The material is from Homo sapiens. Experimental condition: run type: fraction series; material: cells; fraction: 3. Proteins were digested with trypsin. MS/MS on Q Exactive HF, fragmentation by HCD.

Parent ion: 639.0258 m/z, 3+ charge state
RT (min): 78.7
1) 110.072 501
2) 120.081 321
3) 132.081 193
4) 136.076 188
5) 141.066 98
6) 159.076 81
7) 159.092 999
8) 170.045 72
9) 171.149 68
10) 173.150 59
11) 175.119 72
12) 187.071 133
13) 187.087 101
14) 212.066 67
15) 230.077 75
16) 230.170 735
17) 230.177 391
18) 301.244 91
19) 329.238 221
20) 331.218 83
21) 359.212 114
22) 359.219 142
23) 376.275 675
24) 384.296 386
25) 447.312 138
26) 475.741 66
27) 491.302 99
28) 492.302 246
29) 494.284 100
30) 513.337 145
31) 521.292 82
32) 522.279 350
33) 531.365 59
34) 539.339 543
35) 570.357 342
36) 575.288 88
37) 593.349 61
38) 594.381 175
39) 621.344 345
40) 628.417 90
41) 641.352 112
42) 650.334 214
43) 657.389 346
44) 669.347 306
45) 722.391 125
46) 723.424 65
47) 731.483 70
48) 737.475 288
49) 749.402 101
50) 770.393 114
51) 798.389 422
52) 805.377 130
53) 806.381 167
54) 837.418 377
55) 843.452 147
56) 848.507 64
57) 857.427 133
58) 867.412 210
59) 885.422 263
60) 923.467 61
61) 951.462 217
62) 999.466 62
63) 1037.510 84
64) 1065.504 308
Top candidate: [TMT6plex]-VYETDNNIVVYK[TMT6plex] (prob. 99%)
Theoretical neutral mass: 1914.0504 Da | Precursor error: +2.7 ppm | Share of listed intensity explained: 35% | Bonds covered: 10 of 11 | Protein: 6-pyruvoyl tetrahydrobiopterin synthase (PTS, Q03393) | Residues: 132-143 | Residues the ladder does not order: none
Peaks accounted for:
mz,ion
136.076,imm(Y)
230.170,intact tag
301.244,a1
329.238,b1
376.275,y1
492.302,b2
539.339,y2
593.349,a3
621.344,b3
722.391,b4
737.475,y4
837.418,b5
923.467,a6
951.462,b6
1037.510,a7
1065.504,b7